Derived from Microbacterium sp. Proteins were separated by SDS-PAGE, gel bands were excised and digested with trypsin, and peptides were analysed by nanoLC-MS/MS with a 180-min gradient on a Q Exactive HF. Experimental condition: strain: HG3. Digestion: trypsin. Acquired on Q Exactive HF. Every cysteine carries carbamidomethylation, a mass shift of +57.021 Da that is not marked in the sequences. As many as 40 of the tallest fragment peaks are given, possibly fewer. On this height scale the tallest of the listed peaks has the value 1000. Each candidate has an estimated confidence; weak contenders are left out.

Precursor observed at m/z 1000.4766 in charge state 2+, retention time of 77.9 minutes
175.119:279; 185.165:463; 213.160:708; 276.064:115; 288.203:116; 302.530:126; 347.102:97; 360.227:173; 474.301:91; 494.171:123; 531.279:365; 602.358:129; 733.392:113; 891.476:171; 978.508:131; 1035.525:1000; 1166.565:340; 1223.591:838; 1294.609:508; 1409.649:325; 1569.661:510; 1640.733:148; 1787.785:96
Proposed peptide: IVFACDAGMGSSAMGASVLR (secure)
PTMs: only the fixed ones
Elemental formula: C83H138N24O27S3
Theoretical neutral mass: 1998.9325 Da
Error: +3.1 ppm
Cleavages seen: 15 of 19
Neutral mass: 1998.939 Da
Order not fixed by the main ion series: I1-V2, S12-A13, G15-A16, S17-V18
Labelled peaks:
175.119:279 = y1; 185.165:463 = a2; 213.160:708 = b2; 276.064:115 = internal CD; 288.203:116 = y2; 302.530:126 = ?; 347.102:97 = internal ACD; 360.227:173 = b3; 474.301:91 = y4; 494.171:123 = internal FACD; 531.279:365 = ?; 602.358:129 = y6; 733.392:113 = y7; 891.476:171 = y9; 978.508:131 = y10; 1035.525:1000 = y11; 1166.565:340 = y12; 1223.591:838 = y13; 1294.609:508 = y14; 1409.649:325 = y15; 1569.661:510 = y16; 1640.733:148 = y17; 1787.785:96 = y18